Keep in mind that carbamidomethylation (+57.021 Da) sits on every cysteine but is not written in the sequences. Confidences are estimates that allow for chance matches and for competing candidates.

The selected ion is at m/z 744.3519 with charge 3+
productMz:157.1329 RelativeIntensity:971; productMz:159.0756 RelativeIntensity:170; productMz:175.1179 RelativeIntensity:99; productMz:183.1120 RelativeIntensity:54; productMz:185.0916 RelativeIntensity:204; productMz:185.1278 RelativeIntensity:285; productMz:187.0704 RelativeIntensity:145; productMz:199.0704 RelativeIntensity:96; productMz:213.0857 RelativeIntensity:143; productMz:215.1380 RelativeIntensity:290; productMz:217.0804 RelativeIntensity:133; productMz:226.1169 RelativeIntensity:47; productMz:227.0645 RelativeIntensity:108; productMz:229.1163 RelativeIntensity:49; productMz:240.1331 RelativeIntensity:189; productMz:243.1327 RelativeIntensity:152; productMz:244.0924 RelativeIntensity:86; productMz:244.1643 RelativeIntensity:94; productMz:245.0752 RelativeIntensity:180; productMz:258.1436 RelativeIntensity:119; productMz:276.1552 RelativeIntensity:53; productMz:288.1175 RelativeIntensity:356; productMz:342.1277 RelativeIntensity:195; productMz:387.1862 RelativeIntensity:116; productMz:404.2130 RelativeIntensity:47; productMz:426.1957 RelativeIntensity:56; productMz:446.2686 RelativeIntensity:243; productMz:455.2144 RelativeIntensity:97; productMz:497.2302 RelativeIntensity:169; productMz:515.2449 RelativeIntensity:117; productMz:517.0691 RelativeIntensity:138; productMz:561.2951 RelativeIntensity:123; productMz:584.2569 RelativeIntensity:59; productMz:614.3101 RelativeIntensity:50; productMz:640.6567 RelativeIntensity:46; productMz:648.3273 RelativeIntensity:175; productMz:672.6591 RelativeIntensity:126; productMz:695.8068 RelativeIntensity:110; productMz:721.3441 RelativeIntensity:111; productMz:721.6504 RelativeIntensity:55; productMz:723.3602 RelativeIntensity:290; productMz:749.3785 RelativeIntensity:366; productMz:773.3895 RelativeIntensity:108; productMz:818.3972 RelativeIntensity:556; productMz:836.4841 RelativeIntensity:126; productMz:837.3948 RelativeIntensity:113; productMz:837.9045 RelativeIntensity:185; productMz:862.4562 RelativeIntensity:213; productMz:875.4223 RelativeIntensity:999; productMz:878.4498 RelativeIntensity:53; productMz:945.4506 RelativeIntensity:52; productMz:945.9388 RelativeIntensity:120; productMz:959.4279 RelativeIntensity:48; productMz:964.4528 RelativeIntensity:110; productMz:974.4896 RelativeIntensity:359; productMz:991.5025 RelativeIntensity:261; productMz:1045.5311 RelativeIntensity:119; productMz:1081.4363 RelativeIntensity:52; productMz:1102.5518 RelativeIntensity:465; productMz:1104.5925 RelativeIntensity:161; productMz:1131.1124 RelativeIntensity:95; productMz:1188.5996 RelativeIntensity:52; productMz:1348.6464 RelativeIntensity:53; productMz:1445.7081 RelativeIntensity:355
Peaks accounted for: 446.27 [y4], 561.30 [y5 +D], 648.33 [y6 +S], 749.38 [y7 +T], 862.46 [y8 +I], 991.50 [y9 +E], 1104.59 [y10 +I], 1348.65 [y12 +DE], 1445.71 [y13 +P], 723.36 [y13^2+], 837.39 [y16^2+ +GGN], 959.43 [y18^2+ +DE], 185.13 [b2 +AI], 974.49 [y9-17], 157.13 [a2], 244.09 [internal-EGG], 342.13 [internal-PDE], 455.21 [internal-PDEI], 584.26 [internal-PDEIE]
Proposed peptides:
1. AIEDEGGNPDEIEITSDGNKK (confidence 0.99)
Formula: C91H147N25O40; Theoretical neutral mass: 2230.0237 Da; Precursor error: +4.5 ppm; Cleavages seen: 12 of 20; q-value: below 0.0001; Neutral mass: 2230.034 Da; Residues whose order the peaks leave open: A1-I2, D4-E5, G6-N8, D10-E11, G18-K21

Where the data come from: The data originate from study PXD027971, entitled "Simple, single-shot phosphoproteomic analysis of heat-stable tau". The study's record names Macaca mulatta and Rattus norvegicus. Recorded for this sample: material: dorsolateral prefrontal cortex; time: 19.5 years of age; age group: aged, low tau phosphorylation; extract: heat-stable fraction, TiO2 phosphopeptide enrichment. The enzyme used for digestion was trypsin. Analysis was carried out on Q Exactive.